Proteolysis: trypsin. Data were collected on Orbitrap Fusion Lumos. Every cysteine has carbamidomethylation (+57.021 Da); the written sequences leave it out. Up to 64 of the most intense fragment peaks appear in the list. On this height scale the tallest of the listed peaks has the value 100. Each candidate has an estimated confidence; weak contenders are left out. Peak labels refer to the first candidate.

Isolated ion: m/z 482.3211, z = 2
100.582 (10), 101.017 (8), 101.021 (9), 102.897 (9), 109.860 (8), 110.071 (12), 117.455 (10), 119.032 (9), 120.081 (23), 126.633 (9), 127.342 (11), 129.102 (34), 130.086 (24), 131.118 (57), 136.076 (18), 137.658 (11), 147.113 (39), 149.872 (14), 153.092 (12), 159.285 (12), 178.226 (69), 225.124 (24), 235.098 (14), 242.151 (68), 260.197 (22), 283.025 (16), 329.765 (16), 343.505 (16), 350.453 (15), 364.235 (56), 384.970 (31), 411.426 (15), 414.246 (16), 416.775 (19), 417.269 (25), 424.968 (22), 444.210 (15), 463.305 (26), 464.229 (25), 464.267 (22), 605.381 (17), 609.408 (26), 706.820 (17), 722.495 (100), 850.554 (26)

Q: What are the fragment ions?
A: 110.071 (imm H), 129.102 (y1-H2O), 130.086 (y1-NH3), 147.113 (y1), 225.124 (b2-NH3), 242.151 (b2), 260.197 (y2), 364.235 (int. ILH), 417.269 (y7-NH3^2), 463.305 (int. ILHV), 605.381 (b5), 609.408 (y5), 722.495 (y6), 850.554 (y7)

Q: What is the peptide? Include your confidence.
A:
- IQILHVLK [secure]

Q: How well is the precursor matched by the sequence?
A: The calculated value is m/z 482.3211, and the resulting error is 0.0 ppm.